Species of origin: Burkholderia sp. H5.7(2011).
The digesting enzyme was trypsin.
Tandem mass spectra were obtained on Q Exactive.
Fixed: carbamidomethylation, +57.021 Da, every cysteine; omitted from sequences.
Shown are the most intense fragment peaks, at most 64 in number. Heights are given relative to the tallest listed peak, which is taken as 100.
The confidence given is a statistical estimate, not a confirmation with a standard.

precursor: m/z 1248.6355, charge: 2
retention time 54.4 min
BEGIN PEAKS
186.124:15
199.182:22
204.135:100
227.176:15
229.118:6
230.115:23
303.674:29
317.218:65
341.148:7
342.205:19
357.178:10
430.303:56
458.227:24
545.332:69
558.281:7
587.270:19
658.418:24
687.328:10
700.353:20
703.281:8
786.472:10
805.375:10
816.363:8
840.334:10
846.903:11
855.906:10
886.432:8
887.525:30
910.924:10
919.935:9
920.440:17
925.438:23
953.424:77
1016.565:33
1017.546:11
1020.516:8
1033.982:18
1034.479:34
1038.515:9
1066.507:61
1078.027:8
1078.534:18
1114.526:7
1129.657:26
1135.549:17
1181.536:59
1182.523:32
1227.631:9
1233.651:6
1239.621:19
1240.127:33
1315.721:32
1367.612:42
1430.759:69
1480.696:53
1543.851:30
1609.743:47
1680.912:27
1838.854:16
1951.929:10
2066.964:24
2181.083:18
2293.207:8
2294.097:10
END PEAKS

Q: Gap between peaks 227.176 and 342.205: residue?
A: It works out to 115.029, which fits aspartate (D) (residue mass 115.027).

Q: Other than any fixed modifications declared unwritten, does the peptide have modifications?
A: The answer is no.

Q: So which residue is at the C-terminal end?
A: Lysine, i.e. K.

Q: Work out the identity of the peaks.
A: 204.135: y2 +GK, 317.218: y3 +I, 430.303: y4 +L, 545.332: y5 +D, 658.418: y6 +I, 786.472: y7 +Q, 887.525: y8 +T, 1016.565: y9 +E, 1129.657: y10 +L, 1315.721: y11 +W, 1430.759: y12 +D, 1543.851: y13 +I, 1680.912: y14 +H, 1020.516: y17++ +TEE, 1078.027: y18++ +D, 1135.549: y19++ +D, 227.176: b2 +IL, 342.205: b3 +D, 558.281: b5 +DT, 687.328: b6 +E, 816.363: b7 +E, 953.424: b8 +H, 1066.507: b9 +I, 1181.536: b10 +D, 1367.612: b11 +W, 1480.696: b12 +L, 1609.743: b13 +E, 805.375: b13++, 855.906: b14++ +T, 1838.854: b15 +Q, 919.935: b15++, 1951.929: b16 +I, 2066.964: b17 +D, 1033.982: b17++, 186.124: y2-H2O, 846.903: b14-H2O++, 910.924: b15-H2O++, 199.182: a2, 1038.515: a9, 1239.621: p-H2O++, 1240.127: p-NH3++, 229.118: int. LD, 230.115: int. TQ, 357.178: int. QID, 458.227: int. TQID, 920.440: b15++ M+1, 1034.479: b17++ M+1, 1078.534: y18++ M+1

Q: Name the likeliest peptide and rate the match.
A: ILDDTEEHIDWLETQIDLIGK, probability 99%

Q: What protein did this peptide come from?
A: Bacterioferritin (bfr, A0AAP4RR68, Burkholderia cepacia), residues 123 to 143; number of other genes with the same peptide: 5.